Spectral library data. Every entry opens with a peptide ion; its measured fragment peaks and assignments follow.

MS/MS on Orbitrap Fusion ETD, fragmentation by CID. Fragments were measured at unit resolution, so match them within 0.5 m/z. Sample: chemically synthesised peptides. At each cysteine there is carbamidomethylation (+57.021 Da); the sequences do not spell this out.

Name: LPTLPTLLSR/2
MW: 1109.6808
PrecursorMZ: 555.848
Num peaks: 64
169.04 6
183.11 3 a2
197.02 9
211.08 4 b2
243.09 10
254.05 14
268.10 3
284.10 4 a3
294.11 9 b3-H2O
302.12 9
312.09 14 b3
339.14 4
341.12 3
343.68 16 y6²⁺
359.12 39
360.04 4
373.13 48
374.12 11
375.10 3
379.14 4
381.25 3
397.21 14 a4
401.15 40
402.16 8
407.21 8 b4-H2O
419.19 20
420.27 9
425.22 18 b4
426.27 3 b4 iso1
440.20 4
441.85 20 y8-H2O²⁺
443.10 2
450.19 4
458.21 9
468.21 19
469.16 4
490.27 3
499.35 60 y9²⁺
510.13 2
512.35 6
519.19 4
520.20 6
521.18 2
527.48 13
528.22 4
533.43 5
537.24 54
538.20 17
539.17 4
546.13 8
546.89 40 p-H2O²⁺
589.35 3 y5
686.34 100 y6
687.31 18 y6 iso1
799.38 10 y7
800.38 3 y7 iso1
849.36 3 b8
857.38 3
868.28 10
869.29 3
882.44 3 y8-H2O
900.44 23 y8
901.39 5 y8 iso1
997.49 3 y9
Match confidence: 0.99

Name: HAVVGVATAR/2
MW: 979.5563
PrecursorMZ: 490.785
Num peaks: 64
175.05 3 y1
181.07 9 a2
209.02 51 b2
210.03 3
249.02 3
262.07 4
290.08 32 b3-H2O
291.07 3
308.08 26 b3
309.08 3
362.12 5
379.22 4 a4
381.60 11
382.25 3
390.52 10
398.71 4
399.83 4
404.24 6
405.29 6
406.29 5
407.17 24 b4
408.13 4 b4 iso1
418.14 10 y4
426.17 4
442.10 4
453.93 4
455.03 5
457.74 3
458.57 7
459.26 9
462.35 10
463.20 9
464.18 6
468.30 5
469.27 4
472.48 30
473.20 18
474.27 3
476.13 3
478.42 6
479.23 3
481.08 15
481.85 100 p-H2O²⁺
482.96 5
484.22 7
484.82 8
497.21 6
517.27 5 y5
546.15 4
563.22 5 b6
574.25 44 y6
575.19 8 y6 iso1
597.84 4
660.25 4
664.30 3
673.34 69 y7
674.29 16 y7 iso1
679.31 4
725.28 4
772.40 98 y8
773.38 23 y8 iso1
780.25 5
843.43 28 y9
844.38 9 y9 iso1
Match confidence: 0.99

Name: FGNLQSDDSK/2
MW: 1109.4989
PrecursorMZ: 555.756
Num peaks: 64
205.12 4 b2
216.06 4 y2-H2O
234.15 23 y2
319.07 21 b3
321.11 14
349.10 14 y3
387.12 5
404.13 23 a4
404.95 4
432.17 16 b4
434.15 8
435.15 4
447.35 5
453.66 11 y8²⁺
463.19 5
464.06 11 y4
483.39 4
484.18 5
491.34 13
492.10 5
498.28 9
499.30 4
501.51 22
502.17 13
512.14 4
514.34 4
520.10 4
523.36 13
524.36 4
526.19 5
527.38 25
528.22 8
529.25 6
532.19 4 a5
533.20 10 y5-H2O
534.23 5
537.26 21
538.22 26
539.36 4
543.24 21 b5-NH3
546.49 100 p-H2O²⁺
547.30 74
551.09 9 y5
567.18 5
608.26 5
658.19 13
659.17 6
661.22 10 y6-H2O
662.17 16 y6-NH3
679.21 48 y6
680.18 10 y6 iso1
762.30 5 b7
771.27 7
772.25 4
780.24 6
792.26 18 y7
860.23 6 b8-NH3
868.31 6
877.30 26 b8
878.31 6 b8 iso1
906.36 14 y8
907.39 5 y8 iso1
963.34 8 y9
964.31 6 b9
Match confidence: 0.99